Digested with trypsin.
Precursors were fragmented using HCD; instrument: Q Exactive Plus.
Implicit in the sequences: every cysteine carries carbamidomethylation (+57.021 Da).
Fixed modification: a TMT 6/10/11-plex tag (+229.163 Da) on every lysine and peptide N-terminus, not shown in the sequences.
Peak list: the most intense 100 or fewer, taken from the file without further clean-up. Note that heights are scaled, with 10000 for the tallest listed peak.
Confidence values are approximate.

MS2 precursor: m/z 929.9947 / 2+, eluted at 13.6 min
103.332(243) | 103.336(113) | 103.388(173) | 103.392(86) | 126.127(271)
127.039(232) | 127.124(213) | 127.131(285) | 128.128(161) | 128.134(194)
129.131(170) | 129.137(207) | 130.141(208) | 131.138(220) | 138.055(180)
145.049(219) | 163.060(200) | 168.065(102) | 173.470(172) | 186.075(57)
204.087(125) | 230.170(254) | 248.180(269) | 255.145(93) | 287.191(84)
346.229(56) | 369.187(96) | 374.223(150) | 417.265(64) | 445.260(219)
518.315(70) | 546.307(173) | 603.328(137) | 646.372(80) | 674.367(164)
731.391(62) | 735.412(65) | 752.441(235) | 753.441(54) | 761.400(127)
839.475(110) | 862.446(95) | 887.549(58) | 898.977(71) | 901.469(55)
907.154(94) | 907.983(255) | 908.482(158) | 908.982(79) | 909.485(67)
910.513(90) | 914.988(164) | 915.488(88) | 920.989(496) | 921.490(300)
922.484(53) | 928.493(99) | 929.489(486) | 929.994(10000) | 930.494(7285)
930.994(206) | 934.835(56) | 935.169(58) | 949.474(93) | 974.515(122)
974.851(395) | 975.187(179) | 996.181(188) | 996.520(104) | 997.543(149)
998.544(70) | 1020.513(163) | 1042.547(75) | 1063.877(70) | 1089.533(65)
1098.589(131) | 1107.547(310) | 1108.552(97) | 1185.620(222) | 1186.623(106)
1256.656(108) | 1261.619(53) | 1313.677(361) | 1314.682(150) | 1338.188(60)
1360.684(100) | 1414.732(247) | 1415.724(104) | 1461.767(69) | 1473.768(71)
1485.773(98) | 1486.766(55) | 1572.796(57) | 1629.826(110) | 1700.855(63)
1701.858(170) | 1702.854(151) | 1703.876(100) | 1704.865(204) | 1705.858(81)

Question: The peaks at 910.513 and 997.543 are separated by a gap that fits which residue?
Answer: For a gap of 87.030, the match is serine (S), with residue mass 87.032.

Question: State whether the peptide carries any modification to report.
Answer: No, nothing to report.

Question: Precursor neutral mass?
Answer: In daltons, 1857.975, from (m/z − 1.00728) × 2.

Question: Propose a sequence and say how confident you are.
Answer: GSATGASTSASPGVLGGPR
Confidence in the match: very strong, 99%

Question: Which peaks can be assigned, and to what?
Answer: 929.994 -> precursor(2+), 930.494 -> precursor(2+) isotope, 920.989 -> precursor-H2O(2+), 1313.677 -> y15, 1107.547 -> b11, 921.490 -> precursor-H2O(2+) isotope, 127.131 -> reporter, 126.127 -> reporter, 230.170 -> whole tag, 1414.732 -> y16, 752.441 -> y8, 1185.620 -> y13, 131.138 -> reporter, 445.260 -> b3, 127.124 -> reporter, 130.141 -> reporter, 129.137 -> reporter, 930.994 -> precursor(2+) 2nd isotope, 128.134 -> reporter, 546.307 -> b4, 129.131 -> reporter, 674.367 -> b6, 1020.513 -> b10, 128.128 -> reporter, 1314.682 -> y15 isotope, 374.223 -> b2, 997.543 -> y11, 603.328 -> b5, 1098.589 -> y12, 761.400 -> b7, 839.475 -> y9, 1256.656 -> y14, 1186.623 -> y13 isotope, 1415.724 -> y16 isotope, 1360.684 -> b14, 1485.773 -> y17, 1108.552 -> b11 isotope, 369.187 -> y4-NH3, 862.446 -> b8, 255.145 -> y2-NH3, 949.474 -> b9, 910.513 -> y10, 287.191 -> b1, 646.372 -> a6, 1473.768 -> b15, 998.544 -> y11 isotope, 518.315 -> a4, 735.412 -> y8-NH3, 1089.533 -> b11-H2O, 417.265 -> a3, 1572.796 -> y18, 346.229 -> a2, 1486.766 -> y17 isotope, 753.441 -> y8 isotope, 1261.619 -> b13